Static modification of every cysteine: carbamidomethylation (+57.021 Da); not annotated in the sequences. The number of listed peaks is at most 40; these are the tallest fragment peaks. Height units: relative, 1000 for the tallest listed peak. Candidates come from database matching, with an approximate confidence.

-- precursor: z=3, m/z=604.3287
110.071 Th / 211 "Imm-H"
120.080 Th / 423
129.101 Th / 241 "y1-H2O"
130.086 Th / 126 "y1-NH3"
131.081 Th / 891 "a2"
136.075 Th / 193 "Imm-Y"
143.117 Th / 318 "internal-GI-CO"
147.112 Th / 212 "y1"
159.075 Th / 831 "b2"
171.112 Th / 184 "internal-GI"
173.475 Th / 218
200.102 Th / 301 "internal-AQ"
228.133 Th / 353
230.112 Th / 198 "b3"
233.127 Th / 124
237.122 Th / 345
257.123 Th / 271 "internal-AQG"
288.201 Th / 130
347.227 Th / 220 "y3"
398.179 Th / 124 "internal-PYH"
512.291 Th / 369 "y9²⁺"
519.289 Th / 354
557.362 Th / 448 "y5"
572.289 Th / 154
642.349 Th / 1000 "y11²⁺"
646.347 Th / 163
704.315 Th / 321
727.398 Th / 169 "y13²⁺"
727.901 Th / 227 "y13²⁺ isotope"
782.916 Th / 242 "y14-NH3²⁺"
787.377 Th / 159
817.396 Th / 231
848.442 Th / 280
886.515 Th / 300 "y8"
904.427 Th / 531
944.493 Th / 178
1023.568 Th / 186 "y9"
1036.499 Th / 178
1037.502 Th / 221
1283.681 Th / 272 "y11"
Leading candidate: SAAQGIPYHSEIPISLK (near certain, 99%)
Modifications: none | Monoisotopic mass: 1809.9625 Da | Intensity explained: 63% | Backbone bonds with an ion: 9 of 16 | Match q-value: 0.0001 | Protein match: Spectrin beta chain, non-erythrocytic 1-like (ROHU_035131, A0A498LHV0) | Observed mass: 1809.964 Da

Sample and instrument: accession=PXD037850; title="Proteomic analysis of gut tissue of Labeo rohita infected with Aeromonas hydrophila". The sample comes from Labeo rohita. The sample: material: intestine tissue; treatment: vehicle (PBS injection); time: 48 hours post infection. Cleaved with trypsin. Instrument used: Orbitrap Fusion. Fragmentation used: HCD.